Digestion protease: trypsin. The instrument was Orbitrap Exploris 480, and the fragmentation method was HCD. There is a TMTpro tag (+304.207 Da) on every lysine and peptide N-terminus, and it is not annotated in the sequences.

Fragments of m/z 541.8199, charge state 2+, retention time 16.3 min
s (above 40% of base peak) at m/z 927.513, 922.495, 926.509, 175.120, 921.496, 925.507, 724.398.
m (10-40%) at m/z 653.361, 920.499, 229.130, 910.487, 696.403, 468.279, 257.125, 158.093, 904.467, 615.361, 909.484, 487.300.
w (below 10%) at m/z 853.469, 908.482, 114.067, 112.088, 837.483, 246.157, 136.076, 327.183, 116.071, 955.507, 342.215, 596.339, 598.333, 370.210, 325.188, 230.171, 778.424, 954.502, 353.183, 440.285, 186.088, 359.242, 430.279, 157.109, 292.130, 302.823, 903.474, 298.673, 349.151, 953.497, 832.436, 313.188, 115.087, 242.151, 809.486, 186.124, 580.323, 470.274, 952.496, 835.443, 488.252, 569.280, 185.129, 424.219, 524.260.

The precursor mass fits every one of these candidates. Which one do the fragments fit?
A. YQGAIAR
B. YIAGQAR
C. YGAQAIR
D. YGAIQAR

Answer: A, YQGAIAR. For the b and y ions, the match counts are 11 for A, 5 for B, 7 for C and 7 for D.

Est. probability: 99%
Explained peaks:
  112.09 immonium R-17
  136.08 immonium Y
  157.11 y1-18
  158.09 y1-17
  175.12 y1
  229.13 y2-17
  242.15 internal GAI
  246.16 y2
  257.13 internal QGA
  313.19 internal GAIA
  342.22 y3-17
  359.24 y3
  370.21 internal QGAI
  430.28 y4
  440.29 a1
  468.28 b1
  470.27 y5-17
  487.30 y5
  596.34 b2
  598.33 y6-17
  615.36 y6
  653.36 b3
  696.40 a4
  724.40 b4
  809.49 a5
  837.48 b5